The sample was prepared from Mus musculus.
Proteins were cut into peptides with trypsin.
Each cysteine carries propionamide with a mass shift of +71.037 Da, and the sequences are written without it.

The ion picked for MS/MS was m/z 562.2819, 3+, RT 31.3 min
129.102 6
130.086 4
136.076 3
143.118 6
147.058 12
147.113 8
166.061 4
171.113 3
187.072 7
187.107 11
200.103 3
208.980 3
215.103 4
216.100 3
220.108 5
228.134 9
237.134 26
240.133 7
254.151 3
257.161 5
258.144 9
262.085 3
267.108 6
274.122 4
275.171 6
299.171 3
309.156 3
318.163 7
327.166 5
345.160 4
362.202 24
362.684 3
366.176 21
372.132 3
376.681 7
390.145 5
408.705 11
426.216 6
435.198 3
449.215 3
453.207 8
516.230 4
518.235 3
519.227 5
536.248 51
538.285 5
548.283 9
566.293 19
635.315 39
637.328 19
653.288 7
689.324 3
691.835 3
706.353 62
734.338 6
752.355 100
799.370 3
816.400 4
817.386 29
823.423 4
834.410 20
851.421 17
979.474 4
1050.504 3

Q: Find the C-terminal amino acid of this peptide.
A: K, that is, lysine.

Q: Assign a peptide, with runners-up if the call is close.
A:
- VHESLADVQAVCSQK [0.99]

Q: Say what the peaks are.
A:
m/z 129.102: y1-H2O
m/z 130.086: y1-NH3
m/z 143.118: int AV-CO
m/z 147.113: y1
m/z 171.113: int AV
m/z 187.072: int AD
m/z 187.107: int DV-CO
m/z 200.103: int QA
m/z 215.103: int DV
m/z 216.100: int SQ
m/z 228.134: int VQ
m/z 237.134: b2
m/z 257.161: y2-H2O
m/z 258.144: y2-NH3
m/z 262.085: int CS
m/z 267.108: int HE
m/z 274.122: int VC
m/z 275.171: y2
m/z 299.171: int VQA
m/z 309.156: y5-H2O²⁺
m/z 318.163: y5²⁺
m/z 345.160: int AVC
m/z 362.202: y3
m/z 366.176: b3
m/z 372.132: int CSQ-H2O
m/z 376.681: b7²⁺
m/z 390.145: int CSQ
m/z 408.705: y7-H2O²⁺
m/z 426.216: b8²⁺
m/z 435.198: b4-H2O
m/z 453.207: b4
m/z 518.235: y4-H2O
m/z 519.227: y4-NH3
m/z 536.248: y4
m/z 548.283: b5-H2O
m/z 566.293: b5
m/z 635.315: y5
m/z 637.328: b6
m/z 689.324: y6-NH3
m/z 706.353: y6
m/z 734.338: b7-H2O
m/z 752.355: b7
m/z 816.400: y7-H2O
m/z 817.386: y7-NH3
m/z 823.423: a8
m/z 834.410: y7
m/z 851.421: b8
m/z 979.474: b9